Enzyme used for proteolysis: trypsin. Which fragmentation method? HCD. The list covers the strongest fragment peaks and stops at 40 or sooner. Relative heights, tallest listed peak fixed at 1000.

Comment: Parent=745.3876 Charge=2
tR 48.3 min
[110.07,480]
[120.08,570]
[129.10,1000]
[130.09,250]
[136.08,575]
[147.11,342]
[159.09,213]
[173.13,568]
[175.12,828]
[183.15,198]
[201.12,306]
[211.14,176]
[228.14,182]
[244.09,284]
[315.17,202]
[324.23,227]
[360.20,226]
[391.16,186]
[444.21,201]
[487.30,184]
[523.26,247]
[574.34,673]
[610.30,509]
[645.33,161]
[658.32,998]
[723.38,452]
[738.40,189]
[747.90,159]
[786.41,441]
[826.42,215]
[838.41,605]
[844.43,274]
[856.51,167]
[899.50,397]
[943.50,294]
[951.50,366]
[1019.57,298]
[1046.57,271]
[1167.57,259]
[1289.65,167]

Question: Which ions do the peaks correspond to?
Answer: 120.08 is Imm-F, 173.13 is a2, 175.12 is y1, 201.12 is b2, 315.17 is b3, 391.16 is int. NEF, 444.21 is b4, 645.33 is y11^2, 658.32 is y6, 786.41 is y7, 899.50 is y8, 1046.57 is y9, 1289.65 is y11

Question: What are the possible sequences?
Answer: SINEFLKPAEGER (99%)

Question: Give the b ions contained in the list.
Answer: b2, b3 and b4.

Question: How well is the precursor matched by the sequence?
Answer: Error +2.3 ppm vs. calculated m/z 745.3859.